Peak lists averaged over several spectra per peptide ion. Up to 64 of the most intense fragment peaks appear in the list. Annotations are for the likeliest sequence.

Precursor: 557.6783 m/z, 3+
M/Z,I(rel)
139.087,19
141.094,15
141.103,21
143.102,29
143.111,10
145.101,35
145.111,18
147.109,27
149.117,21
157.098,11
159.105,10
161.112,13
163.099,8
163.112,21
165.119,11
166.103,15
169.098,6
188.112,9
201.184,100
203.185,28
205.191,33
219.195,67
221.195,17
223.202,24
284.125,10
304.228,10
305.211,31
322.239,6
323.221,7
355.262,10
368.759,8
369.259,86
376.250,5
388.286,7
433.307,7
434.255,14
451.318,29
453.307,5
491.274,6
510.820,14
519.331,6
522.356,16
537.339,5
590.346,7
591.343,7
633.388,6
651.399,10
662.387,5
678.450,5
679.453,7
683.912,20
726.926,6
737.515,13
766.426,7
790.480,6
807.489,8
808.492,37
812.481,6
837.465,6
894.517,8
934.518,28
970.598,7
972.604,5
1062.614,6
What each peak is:
369.259,b1++
305.211,whole tag
451.318,y1
934.518,y6
522.356,y2
510.820,b4++
737.515,b1
651.399,y3
284.125,PAD internal
766.426,y4
433.307,y1-H2O
633.388,y3-H2O
837.465,y5
453.307,b3++
Top candidate: (itraq8)-K(itraq8)PADEAK(itraq8)
Estimated probability: 99%
Share of listed intensity explained: 25%; Bonds covered: 6 of 6; From protein: Protein UshA (ushA, P07024); Taxon: Escherichia coli

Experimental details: Sample origin: Escherichia coli. Fragmentation was done with HCD.